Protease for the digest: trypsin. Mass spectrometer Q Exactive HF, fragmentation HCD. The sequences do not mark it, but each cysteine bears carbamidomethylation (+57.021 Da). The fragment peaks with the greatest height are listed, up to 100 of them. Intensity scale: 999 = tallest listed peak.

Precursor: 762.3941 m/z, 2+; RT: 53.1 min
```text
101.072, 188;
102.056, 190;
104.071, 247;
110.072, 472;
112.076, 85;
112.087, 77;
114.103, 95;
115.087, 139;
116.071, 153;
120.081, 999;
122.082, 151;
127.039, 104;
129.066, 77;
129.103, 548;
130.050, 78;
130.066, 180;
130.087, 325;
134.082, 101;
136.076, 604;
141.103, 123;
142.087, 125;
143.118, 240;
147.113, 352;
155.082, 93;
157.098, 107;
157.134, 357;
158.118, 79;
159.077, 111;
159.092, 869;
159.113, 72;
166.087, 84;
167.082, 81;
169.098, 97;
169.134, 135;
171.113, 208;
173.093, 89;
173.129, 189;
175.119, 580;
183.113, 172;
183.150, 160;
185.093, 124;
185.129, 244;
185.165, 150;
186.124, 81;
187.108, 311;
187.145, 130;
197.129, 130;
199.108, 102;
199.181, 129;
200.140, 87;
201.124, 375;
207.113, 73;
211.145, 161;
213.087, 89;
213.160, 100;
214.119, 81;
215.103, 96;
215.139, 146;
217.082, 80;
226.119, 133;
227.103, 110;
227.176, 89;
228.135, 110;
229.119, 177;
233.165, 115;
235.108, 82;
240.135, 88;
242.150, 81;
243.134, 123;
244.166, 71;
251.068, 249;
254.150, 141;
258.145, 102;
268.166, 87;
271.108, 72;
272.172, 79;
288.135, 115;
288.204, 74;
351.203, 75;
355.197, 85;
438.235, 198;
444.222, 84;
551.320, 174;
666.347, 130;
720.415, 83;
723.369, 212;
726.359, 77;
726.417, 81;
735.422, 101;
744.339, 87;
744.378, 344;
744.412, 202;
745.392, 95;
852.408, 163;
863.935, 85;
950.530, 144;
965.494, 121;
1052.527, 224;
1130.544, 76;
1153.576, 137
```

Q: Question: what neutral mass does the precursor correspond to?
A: It comes to 1522.774 Da, via (m/z − 1.00728) × 2.

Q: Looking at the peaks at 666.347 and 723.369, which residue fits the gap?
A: Peak-to-peak difference 57.022; matches glycine (G), residue mass 57.021.

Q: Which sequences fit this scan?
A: {"AIWTSIQ(+0.98)GDLSGFK": 0.99}

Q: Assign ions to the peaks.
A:
ion	m/z
imm. F	120.081
y1-H2O	129.103
y1-NH3	130.087
y1	147.113
a2	157.134
imm. W	159.092
b2	185.129
int. LSG-H2O	240.135
int. LSG	258.145
y3	351.203
y4	438.235
y5	551.320
y6	666.347
y7	723.369
y8	852.408
y9	965.494
y10	1052.527
y11	1153.576

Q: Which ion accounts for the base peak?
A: The ion imm. F accounts for m/z 120.081: the immonium ion of phenylalanine.